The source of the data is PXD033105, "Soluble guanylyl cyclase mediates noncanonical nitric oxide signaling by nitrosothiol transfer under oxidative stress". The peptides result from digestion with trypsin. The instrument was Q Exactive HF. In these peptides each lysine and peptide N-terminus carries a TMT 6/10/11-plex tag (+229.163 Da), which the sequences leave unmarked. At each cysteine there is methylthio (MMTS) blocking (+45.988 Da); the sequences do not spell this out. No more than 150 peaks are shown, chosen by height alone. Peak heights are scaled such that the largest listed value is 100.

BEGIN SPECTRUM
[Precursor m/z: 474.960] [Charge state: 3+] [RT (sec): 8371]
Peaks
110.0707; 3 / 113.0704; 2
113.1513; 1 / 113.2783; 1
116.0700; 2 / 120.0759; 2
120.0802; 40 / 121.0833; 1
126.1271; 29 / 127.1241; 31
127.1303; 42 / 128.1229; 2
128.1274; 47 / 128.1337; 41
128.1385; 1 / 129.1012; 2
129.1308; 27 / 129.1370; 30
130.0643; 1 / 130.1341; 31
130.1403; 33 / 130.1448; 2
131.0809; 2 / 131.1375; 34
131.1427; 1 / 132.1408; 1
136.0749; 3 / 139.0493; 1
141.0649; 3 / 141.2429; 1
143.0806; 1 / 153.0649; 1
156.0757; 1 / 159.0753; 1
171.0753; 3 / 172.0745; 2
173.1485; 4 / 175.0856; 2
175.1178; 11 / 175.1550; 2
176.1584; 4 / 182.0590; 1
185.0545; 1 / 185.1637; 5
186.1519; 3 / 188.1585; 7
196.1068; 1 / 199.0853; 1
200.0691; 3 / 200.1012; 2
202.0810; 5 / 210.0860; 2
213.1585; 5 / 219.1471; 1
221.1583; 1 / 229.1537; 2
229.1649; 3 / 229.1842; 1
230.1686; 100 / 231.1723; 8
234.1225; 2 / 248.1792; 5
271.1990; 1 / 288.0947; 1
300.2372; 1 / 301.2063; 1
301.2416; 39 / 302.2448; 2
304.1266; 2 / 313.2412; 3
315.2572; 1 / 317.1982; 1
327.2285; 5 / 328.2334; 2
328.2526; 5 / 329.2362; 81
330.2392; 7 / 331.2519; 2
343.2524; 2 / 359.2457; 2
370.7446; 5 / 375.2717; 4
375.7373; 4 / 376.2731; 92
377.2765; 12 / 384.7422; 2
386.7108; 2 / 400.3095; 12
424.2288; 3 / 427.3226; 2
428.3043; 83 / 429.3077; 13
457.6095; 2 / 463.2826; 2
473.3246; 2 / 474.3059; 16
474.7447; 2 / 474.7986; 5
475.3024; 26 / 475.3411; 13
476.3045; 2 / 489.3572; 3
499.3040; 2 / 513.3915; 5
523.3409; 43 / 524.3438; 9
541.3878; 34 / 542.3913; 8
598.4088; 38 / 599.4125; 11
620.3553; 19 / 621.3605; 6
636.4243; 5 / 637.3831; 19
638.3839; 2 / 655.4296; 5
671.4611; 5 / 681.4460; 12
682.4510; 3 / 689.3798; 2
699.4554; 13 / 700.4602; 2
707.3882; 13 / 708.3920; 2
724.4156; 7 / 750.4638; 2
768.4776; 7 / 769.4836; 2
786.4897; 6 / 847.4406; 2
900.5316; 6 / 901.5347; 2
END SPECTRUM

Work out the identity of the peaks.
m/z 376.2731: y1 +K
m/z 523.3409: y2 +F
m/z 637.3831: y3 +N
m/z 724.4156: y4 +S
m/z 329.2362: b1 +V
m/z 428.3043: b2 +V
m/z 541.3878: b3 +L
m/z 598.4088: b4 +G
m/z 699.4554: b5 +T
m/z 786.4897: b6 +S
m/z 900.5316: b7 +N
m/z 359.2457: y1-NH3
m/z 620.3553: y3-NH3
m/z 707.3882: y4-NH3
m/z 681.4460: b5-H2O
m/z 768.4776: b6-H2O
m/z 301.2416: a1
m/z 400.3095: a2
m/z 513.3915: a3
m/z 671.4611: a5
m/z 131.0809: int. GT-CO
m/z 141.0649: int. GT-H2O
m/z 159.0753: int. GT
m/z 185.1637: int. VL-CO
m/z 202.0810: int. SN
m/z 213.1585: int. VL
m/z 120.0802: imm. F
m/z 230.1686: tag ion
m/z 126.1271: reporter
m/z 127.1241: reporter
m/z 127.1303: reporter
m/z 128.1229: reporter
m/z 128.1274: reporter
m/z 128.1337: reporter
m/z 128.1385: reporter
m/z 129.1308: reporter
m/z 129.1370: reporter
m/z 130.1341: reporter
m/z 130.1403: reporter
m/z 130.1448: reporter
m/z 131.1375: reporter
m/z 131.1427: reporter
m/z 121.0833: imm. F iso1
m/z 132.1408: reporter iso1
m/z 231.1723: tag ion iso1
m/z 302.2448: a1 iso1
m/z 330.2392: b1 iso1
m/z 377.2765: y1 iso1
m/z 429.3077: b2 iso1
m/z 524.3438: y2 iso1
m/z 542.3913: b3 iso1
m/z 599.4125: b4 iso1
m/z 621.3605: y3-NH3 iso1
m/z 638.3839: y3 iso1
m/z 682.4510: b5-H2O iso1
m/z 700.4602: b5 iso1
m/z 708.3920: y4-NH3 iso1
m/z 769.4836: b6-H2O iso1
m/z 901.5347: b7 iso1

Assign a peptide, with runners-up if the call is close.
VVLGTSNFK
Confidence: 0.99
Could also be: none